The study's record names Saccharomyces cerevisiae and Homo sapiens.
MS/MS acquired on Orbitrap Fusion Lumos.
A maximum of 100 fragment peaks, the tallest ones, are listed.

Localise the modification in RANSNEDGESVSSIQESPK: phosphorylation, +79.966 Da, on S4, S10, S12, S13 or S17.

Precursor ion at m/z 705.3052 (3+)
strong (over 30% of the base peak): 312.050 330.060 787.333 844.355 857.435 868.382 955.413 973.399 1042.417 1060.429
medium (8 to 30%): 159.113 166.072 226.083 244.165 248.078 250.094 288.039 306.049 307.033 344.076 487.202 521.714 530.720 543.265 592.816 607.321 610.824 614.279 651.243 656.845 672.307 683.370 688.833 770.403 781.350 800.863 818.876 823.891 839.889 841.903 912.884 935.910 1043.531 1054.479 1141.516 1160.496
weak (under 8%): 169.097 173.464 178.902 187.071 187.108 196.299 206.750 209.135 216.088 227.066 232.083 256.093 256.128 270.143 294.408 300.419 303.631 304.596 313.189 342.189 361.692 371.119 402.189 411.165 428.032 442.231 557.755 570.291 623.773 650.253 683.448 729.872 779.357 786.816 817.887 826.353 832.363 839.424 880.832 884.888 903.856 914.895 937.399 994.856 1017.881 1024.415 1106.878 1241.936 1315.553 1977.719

y3 at 411.165 and y6 at 781.350: consistent with S17, not with S13. It is S17, and not S12, that fits y3 at 411.165, y6 at 781.350 and y7 at 868.382. The ions y6 at 781.350, y7 at 868.382 and b10 at 1060.429 fit S17 and not S10. Position of the modification: S17. Written out: RANSNEDGESVSSIQES[Phospho]PK.

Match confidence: almost certain
Matched peaks: internal SV-CO = 159.113 | internal SV-H2O = 169.097 | internal GE = 187.071 | internal SV = 187.108 | y2 = 244.165 | y3-H3PO4 = 313.189 | b3 = 342.189 | y3 = 411.165 | y4-H3PO4 = 442.231 | b9++ = 487.202 | b10-H2O++ = 521.714 | b10++ = 530.720 | b5 = 543.265 | y5-H3PO4 = 570.291 | b12++ = 623.773 | y5-H2O = 650.253 | y5-NH3 = 651.243 | b6 = 672.307 | y6-H3PO4 = 683.370 | y7-H3PO4 = 770.403 | y6 = 781.350 | b7 = 787.333 | b8-H2O = 826.353 | b8 = 844.355 | y8-H3PO4 = 857.435 | y7 = 868.382 | y8-H2O = 937.399 | y8 = 955.413 | b9 = 973.399 | b10-H2O = 1042.417 | y10-H3PO4 = 1043.531 | y9 = 1054.479 | b10 = 1060.429 | y10 = 1141.516 | b13-H2O = 1315.553